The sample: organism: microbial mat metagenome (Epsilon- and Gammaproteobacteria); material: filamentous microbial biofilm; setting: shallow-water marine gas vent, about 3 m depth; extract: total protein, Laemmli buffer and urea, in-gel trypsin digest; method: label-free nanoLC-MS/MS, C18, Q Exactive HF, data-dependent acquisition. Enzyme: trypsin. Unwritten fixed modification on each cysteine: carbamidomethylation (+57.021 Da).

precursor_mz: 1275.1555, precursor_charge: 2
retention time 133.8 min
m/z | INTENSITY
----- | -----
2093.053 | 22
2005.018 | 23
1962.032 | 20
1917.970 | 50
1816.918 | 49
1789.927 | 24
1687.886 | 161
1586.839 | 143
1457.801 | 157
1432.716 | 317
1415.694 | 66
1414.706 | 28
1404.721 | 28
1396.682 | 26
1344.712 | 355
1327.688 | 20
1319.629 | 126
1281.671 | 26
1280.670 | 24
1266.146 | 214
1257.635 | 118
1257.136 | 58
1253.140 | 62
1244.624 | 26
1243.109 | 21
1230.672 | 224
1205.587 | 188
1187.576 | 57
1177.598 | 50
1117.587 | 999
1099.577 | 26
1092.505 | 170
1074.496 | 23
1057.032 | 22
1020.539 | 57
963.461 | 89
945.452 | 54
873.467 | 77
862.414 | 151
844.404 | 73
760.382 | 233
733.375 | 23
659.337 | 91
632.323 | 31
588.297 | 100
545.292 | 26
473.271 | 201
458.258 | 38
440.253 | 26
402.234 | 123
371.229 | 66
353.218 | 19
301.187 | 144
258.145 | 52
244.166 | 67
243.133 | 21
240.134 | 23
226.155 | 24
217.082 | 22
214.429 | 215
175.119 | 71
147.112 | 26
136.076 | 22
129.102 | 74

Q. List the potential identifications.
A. {"KELSSSTETEINLPFITADATGPK": 0.99}

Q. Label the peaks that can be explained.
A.
| m/z | ion |
|---|---|
| 147.112 | y1 |
| 244.166 | y2 |
| 301.187 | y3 |
| 402.234 | y4 |
| 473.271 | y5 |
| 588.297 | y6 |
| 659.337 | y7 |
| 760.382 | y8 |
| 873.467 | y9 |
| 1020.539 | y10 |
| 1117.587 | y11 |
| 1230.672 | y12 |
| 1344.712 | y13 |
| 1457.801 | y14 |
| 1586.839 | y15 |
| 1687.886 | y16 |
| 1816.918 | y17 |
| 1917.970 | y18 |
| 2005.018 | y19 |
| 258.145 | b2 |
| 371.229 | b3 |
| 458.258 | b4 |
| 545.292 | b5 |
| 632.323 | b6 |
| 733.375 | b7 |
| 862.414 | b8 |
| 963.461 | b9 |
| 1092.505 | b10 |
| 1205.587 | b11 |
| 1319.629 | b12 |
| 1432.716 | b13 |
| 1789.927 | b16 |
| 129.102 | y1-18 |
| 226.155 | y2-18 |
| 1099.577 | y11-18 |
| 1327.688 | y13-17 |
| 240.134 | b2-18 |
| 353.218 | b3-18 |
| 440.253 | b4-18 |
| 844.404 | b8-18 |
| 945.452 | b9-18 |
| 1074.496 | b10-18 |
| 1187.576 | b11-18 |
| 1414.706 | b13-18 |
| 1415.694 | b13-17 |
| 1177.598 | a11 |
| 1404.721 | a13 |
| 1266.146 | precursor-18^2 |
| 243.133 | EL internal |

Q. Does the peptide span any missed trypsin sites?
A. 1 (after K1).

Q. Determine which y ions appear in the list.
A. y1, y2, y3, y4, y5, y6, y7, y8, y9, y10, y11, y12, y13, y14, y15, y16, y17, y18 and y19.

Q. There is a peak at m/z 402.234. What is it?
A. For m/z 402.234, the assignment is y4: the last 4 residues (TGPK), charge 1+.

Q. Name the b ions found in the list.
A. b2, b3, b4, b5, b6, b7, b8, b9, b10, b11, b12, b13 and b16.